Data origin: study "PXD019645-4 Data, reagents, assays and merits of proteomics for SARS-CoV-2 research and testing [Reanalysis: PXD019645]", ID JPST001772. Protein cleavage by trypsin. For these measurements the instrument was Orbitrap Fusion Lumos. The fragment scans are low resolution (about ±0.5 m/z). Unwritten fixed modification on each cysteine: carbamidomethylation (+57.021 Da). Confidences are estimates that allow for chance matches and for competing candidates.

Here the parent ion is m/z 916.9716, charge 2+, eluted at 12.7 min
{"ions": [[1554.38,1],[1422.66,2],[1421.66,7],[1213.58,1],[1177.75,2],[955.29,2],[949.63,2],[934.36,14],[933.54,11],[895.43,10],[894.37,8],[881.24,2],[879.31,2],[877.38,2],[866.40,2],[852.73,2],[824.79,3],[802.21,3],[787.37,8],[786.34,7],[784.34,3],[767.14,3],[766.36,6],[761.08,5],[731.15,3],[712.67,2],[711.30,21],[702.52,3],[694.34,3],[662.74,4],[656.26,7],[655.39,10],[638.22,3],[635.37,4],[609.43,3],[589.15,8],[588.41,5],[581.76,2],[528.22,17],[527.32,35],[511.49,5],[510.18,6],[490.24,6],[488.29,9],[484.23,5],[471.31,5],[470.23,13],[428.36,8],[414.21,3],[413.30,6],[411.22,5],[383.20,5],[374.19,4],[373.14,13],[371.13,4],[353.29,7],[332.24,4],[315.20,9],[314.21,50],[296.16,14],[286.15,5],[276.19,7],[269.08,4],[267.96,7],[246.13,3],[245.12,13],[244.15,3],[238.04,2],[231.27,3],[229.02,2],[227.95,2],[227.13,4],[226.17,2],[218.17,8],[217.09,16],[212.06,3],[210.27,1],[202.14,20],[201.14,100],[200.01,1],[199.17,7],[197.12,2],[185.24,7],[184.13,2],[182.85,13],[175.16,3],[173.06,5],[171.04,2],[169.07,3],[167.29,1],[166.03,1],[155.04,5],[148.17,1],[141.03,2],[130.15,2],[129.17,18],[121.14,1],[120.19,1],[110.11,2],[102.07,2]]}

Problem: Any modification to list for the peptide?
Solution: Nope.

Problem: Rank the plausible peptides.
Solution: EALVPFKDFMQPPASR
Estimated confidence: 99%

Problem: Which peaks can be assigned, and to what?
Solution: 102.07 a1, 120.19 F immonium, 173.06 a2, 175.16 y1, 201.14 b2, 244.15 y2-H2O, 245.12 y2-NH3, 286.15 a3, 296.16 b3-H2O, 314.21 b3, 413.30 b4, 527.32 y5, 589.15 y10^2+, 655.39 y6, 711.30 y12^2+, 786.34 y7, 933.54 y8

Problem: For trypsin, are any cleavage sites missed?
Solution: n = 1; after K7.

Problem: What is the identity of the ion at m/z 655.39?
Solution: m/z 655.39 is assigned as y6, that is, the last 6 residues (QPPASR), charge 1+.

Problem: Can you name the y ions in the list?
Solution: y1, y5, y6, y7, y8, y10 and y12.

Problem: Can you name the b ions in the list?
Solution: b2, b3 and b4.